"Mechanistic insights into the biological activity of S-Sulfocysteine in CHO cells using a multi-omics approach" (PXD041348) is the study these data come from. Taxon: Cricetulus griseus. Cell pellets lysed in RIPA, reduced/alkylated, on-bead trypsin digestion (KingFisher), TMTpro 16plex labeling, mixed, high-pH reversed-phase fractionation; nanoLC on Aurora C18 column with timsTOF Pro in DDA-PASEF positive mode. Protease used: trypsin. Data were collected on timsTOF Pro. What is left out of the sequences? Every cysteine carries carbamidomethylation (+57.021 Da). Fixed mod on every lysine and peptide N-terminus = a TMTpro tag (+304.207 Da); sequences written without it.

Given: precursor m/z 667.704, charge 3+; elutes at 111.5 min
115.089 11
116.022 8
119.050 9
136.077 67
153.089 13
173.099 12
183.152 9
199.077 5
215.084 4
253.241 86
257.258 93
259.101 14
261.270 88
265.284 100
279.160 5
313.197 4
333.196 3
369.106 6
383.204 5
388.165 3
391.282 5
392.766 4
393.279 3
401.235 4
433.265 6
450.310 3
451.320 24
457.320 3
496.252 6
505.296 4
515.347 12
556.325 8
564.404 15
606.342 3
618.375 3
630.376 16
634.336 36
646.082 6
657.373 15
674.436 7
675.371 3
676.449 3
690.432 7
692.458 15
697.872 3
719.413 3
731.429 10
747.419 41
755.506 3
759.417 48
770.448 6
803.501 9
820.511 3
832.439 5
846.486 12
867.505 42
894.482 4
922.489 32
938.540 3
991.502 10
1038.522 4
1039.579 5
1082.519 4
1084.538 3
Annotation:
451.320 y1 +K
564.404 y2 +L
692.458 y3 +Q
820.511 y4 +Q
496.252 y9+++
515.347 b2 +PI
630.376 b3 +D
759.417 b4 +E
922.489 b5 +Y
1082.519 b6 +C
803.501 y4-NH3
894.482 a5
388.165 internal CVQ
136.077 Y immonium
Top hit: PIDEYCVQQLK
Match confidence: 99%
Modifications: only the fixed ones
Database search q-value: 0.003
Order taken from the database: P1-I2